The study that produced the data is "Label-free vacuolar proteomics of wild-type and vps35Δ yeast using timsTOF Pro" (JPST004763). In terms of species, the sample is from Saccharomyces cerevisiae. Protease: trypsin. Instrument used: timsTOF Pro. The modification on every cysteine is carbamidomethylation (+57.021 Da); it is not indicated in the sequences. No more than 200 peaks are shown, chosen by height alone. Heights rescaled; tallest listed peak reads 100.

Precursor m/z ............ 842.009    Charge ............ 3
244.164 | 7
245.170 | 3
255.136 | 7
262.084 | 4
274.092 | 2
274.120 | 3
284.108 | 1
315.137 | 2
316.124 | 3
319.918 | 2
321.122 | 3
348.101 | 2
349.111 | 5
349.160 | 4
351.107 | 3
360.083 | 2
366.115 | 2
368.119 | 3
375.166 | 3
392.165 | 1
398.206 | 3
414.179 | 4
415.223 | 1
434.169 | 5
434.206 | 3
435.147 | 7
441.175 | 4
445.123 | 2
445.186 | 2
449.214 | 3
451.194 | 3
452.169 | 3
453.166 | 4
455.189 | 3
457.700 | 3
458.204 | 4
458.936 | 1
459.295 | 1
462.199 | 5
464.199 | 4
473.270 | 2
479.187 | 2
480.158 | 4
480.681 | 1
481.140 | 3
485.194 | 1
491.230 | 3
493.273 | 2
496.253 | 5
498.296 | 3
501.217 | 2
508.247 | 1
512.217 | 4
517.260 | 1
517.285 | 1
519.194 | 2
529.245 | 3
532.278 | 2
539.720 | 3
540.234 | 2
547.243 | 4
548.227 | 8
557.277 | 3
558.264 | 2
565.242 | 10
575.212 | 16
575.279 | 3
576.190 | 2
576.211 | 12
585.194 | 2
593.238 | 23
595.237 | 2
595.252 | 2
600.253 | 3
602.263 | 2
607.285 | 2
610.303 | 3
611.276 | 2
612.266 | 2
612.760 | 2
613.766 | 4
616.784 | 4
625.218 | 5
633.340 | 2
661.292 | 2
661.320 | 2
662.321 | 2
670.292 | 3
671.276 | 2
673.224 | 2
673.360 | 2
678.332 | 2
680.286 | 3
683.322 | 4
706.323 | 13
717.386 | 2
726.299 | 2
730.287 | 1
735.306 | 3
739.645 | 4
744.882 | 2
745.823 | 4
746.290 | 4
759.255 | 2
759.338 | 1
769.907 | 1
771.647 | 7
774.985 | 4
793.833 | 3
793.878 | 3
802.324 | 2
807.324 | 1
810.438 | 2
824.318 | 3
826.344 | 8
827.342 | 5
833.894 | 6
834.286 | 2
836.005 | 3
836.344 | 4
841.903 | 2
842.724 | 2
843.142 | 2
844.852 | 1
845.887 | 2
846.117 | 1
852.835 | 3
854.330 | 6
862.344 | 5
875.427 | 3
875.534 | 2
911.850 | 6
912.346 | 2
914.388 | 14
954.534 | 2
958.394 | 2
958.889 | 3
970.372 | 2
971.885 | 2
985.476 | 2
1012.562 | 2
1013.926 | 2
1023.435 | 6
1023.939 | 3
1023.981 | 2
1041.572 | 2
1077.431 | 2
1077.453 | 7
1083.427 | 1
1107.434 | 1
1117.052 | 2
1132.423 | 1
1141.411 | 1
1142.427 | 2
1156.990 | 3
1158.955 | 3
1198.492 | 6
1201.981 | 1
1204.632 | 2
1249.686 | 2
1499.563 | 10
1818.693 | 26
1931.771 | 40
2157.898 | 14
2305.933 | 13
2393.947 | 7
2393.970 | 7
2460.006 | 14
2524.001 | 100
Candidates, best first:
1. MSM[+15.9949]NLIDGFDCFYSTDDHDPK (possible)
2. M[+15.9949]SMNLIDGFDCFYSTDDHDPK (possible)
The doubt is over which residue is modified.
From protein: Vacuolar v-SNARE NYV1 (NYV1, Q12255)
Protein positions: 69-89
Protein's organism: Saccharomyces cerevisiae
Assigned peaks (top candidate): y2 = 244.164, b3-H2O = 348.101, b3 = 366.115, internal-DDH = 368.119, internal-M[+15.9949]NL = 375.166, y7++ = 414.179, internal-DGFD = 435.147, y8++ = 457.700, internal-SM[+15.9949]NL = 462.199, b4 = 480.158, y4 = 496.253, b5-CH4SO = 529.245, a5 = 565.242, b5 = 593.238, y5 = 611.276, y10++ = 612.760, a6 = 678.332, b6 = 706.323, y6 = 726.299, precursor-H2O+++ = 836.005, precursor-H2O+++ iso1 = 836.344, y8 = 914.388, y17-H2O++ = 1013.926, y9 = 1077.453, b18++ = 1083.427, b19-NH3++ = 1132.423, y12 = 1499.563, y15 = 1818.693, y16 = 1931.771, y19 = 2305.933, precursor = 2524.001